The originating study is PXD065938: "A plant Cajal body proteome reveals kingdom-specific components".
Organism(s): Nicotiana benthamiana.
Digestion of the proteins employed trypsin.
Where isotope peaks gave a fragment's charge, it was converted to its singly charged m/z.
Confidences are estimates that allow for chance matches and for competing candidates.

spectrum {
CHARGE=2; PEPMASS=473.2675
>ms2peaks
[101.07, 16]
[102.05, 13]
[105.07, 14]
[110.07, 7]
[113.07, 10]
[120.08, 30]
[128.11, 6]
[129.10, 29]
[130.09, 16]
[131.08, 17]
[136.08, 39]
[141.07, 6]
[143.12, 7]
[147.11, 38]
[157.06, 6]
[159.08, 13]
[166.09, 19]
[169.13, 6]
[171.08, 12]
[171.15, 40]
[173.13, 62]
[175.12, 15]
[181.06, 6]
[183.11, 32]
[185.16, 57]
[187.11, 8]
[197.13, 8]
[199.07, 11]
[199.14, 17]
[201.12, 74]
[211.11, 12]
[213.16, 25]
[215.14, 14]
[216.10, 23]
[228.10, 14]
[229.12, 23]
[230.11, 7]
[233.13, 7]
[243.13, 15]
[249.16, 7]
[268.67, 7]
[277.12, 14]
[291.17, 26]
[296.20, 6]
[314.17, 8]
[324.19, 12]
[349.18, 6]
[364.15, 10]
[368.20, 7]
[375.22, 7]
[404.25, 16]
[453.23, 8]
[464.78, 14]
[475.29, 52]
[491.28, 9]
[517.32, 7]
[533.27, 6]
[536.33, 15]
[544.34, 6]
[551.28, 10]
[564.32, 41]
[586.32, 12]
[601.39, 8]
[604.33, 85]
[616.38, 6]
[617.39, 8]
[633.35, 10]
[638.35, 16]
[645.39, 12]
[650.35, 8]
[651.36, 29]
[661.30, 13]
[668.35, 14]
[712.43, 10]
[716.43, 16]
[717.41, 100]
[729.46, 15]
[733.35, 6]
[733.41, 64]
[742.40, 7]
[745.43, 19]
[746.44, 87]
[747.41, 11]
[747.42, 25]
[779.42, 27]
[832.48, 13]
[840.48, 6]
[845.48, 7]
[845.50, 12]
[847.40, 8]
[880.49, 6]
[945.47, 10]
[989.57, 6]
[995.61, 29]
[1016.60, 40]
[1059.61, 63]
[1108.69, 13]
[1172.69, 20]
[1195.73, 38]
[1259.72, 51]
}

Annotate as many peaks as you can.
y1+ +K (147.11), y3+ +GS (291.17), y4+ +L (404.25), y5+ +A (475.29), y6+ +E (604.33), y7+ +I (717.41), b2+ +EV (229.12), y1-H2O+ (129.10), y1-NH3+ (130.09), y6-H2O+ (586.32), b2-H2O+ (211.11), b3-H2O+ (324.19), b4-H2O+ (453.23), a1+ (102.05), a2+ (201.12), int. IEA (314.17)

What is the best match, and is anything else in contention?
EVIEALGSK
Probability correct: 0.99
Not ruled out: none found

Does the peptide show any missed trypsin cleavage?
None.

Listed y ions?
y1, y3, y4, y5, y6 and y7.

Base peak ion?
m/z 717.41 corresponds to y7+, i.e. the last 7 residues (IEALGSK), charge 1+.